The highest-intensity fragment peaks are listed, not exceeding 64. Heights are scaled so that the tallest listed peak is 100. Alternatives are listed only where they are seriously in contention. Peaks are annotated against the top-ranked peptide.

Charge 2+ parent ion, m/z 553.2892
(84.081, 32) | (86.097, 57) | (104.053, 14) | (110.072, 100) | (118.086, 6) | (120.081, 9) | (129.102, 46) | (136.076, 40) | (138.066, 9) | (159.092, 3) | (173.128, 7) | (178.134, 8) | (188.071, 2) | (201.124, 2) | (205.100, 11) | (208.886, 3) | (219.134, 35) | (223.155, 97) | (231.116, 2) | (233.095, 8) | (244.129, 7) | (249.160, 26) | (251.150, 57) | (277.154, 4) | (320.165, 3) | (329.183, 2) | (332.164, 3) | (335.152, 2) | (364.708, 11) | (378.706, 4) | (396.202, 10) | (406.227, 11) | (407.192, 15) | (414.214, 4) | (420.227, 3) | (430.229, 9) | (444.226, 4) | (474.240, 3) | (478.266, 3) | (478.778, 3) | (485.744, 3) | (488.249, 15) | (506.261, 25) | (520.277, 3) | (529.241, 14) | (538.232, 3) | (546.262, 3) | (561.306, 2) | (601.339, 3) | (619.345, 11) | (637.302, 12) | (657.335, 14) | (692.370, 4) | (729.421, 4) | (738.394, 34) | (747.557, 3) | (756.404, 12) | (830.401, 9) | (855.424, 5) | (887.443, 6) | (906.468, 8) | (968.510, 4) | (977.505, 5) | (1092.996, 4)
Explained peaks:
m/z 118.086: y1 +V
m/z 219.134: y2 +T
m/z 692.370: y6
m/z 855.424: y7 +Y
m/z 968.510: y8 +I
m/z 251.150: b2 +HI
m/z 414.214: b3 +Y
m/z 529.241: b4 +D
m/z 657.335: b5 +K
m/z 756.404: b6 +V
m/z 378.706: b6^2+
m/z 887.443: b7 +M
m/z 444.226: b7^2+
m/z 201.124: y2-H2O
m/z 332.164: y3-H2O
m/z 396.202: b3-H2O
m/z 320.165: b5-H2O^2+
m/z 738.394: b6-H2O
m/z 485.744: b8-H2O^2+
m/z 223.155: a2
m/z 205.100: internal MT-CO
m/z 231.116: internal VM
m/z 233.095: internal MT
m/z 244.129: internal DK
m/z 249.160: internal IY-CO
m/z 277.154: internal IY
m/z 407.192: internal YDK
m/z 474.240: internal DKVM
m/z 506.261: internal YDKV
m/z 520.277: internal IYDK
m/z 84.081: immonium K-NH3
m/z 86.097: immonium L/I
m/z 104.053: immonium M
m/z 110.072: immonium H
m/z 136.076: immonium Y
Peptide candidates:
1. HIYDKVMTV, probability 99%
Modifications: none
Calculated monoisotopic mass: 1104.5638 Da
Precursor error: +0.1 ppm
Explained intensity: 76%
Bond coverage: 8 of 8
Source protein: von Willebrand factor A domain-containing protein 2 (VWA2, Q5GFL6)
Species: Homo sapiens
Neutral mass: 1104.564 Da
Order not fixed by the main ion series: none

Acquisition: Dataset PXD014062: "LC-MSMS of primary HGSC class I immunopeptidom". Sample source (organism): Homo sapiens. The sample: material: ovarian tumor tissue; clinical group: high-grade serous ovarian carcinoma; extract: MHC class I immunoprecipitated peptides (W6/32). The peptides were not produced by a protease digestion step. The data come from Q Exactive HF.